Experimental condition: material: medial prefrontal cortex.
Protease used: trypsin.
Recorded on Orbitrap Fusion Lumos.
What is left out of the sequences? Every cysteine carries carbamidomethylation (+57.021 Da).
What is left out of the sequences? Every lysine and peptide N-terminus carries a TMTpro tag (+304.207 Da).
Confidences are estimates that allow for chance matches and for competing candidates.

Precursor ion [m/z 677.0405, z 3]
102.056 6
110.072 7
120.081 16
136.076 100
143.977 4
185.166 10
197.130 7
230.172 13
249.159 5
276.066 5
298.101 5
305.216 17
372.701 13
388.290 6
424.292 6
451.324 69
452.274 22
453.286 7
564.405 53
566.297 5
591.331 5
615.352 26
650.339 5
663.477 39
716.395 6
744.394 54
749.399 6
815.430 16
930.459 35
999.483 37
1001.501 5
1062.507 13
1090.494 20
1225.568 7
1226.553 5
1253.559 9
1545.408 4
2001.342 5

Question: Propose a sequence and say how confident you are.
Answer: FYEADCYIVLK (99%)

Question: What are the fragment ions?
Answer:
* 102.056 = imm. E
* 120.081 = imm. F
* 136.076 = imm. Y
* 276.066 = internal DC
* 305.216 = tag ion
* 424.292 = a1
* 451.324 = y1
* 564.405 = y2
* 615.352 = b2
* 663.477 = y3
* 716.395 = a3
* 744.394 = b3
* 815.430 = b4
* 930.459 = b5
* 1090.494 = b6
* 1225.568 = a7
* 1253.559 = b7

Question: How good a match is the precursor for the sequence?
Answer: The theoretical m/z is 677.0369, which gives an error of +5.4 ppm.